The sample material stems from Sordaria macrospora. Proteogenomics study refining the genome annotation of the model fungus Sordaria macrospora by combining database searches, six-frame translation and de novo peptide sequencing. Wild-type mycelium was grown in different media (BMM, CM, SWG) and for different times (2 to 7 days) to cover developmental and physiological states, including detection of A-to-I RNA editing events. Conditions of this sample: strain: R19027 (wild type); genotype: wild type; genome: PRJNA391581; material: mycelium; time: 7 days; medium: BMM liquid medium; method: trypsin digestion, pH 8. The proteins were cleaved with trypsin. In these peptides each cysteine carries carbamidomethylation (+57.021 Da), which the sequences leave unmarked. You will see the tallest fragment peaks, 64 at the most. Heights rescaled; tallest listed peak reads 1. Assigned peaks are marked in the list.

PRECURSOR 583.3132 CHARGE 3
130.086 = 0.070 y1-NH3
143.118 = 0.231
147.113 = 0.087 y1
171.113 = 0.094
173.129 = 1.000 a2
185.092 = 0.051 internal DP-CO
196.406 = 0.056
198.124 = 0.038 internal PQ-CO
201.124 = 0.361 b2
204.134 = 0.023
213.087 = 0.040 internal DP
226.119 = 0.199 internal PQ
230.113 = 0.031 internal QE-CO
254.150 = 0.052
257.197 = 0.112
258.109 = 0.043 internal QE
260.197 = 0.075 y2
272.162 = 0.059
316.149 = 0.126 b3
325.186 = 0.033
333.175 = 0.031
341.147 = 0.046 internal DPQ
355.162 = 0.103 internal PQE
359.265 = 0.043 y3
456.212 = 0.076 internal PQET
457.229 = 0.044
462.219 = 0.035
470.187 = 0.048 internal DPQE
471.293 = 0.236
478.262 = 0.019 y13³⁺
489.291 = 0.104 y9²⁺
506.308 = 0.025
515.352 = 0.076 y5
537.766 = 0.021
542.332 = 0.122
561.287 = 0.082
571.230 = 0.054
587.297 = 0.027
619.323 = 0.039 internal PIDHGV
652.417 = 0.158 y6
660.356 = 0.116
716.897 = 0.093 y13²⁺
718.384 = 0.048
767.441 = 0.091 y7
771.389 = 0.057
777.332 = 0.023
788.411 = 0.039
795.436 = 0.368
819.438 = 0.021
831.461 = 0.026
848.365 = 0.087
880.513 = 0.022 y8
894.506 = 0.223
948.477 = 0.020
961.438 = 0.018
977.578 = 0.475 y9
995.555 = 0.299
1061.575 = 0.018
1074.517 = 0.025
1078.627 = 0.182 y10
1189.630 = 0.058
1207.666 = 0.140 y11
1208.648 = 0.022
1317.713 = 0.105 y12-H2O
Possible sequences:
  SLDPQETPIDHGVVLK (prob. 99%)
PTMs: none | Precursor mass error: +1.5 ppm | Source protein: Xylosidase/arabinosidase (SMACR_06817, A0A8S8ZLJ4) | Residues: 55-70 | Taxon: Sordaria macrospora | Order taken from the database: S1-L2, P4-Q5, G12-V13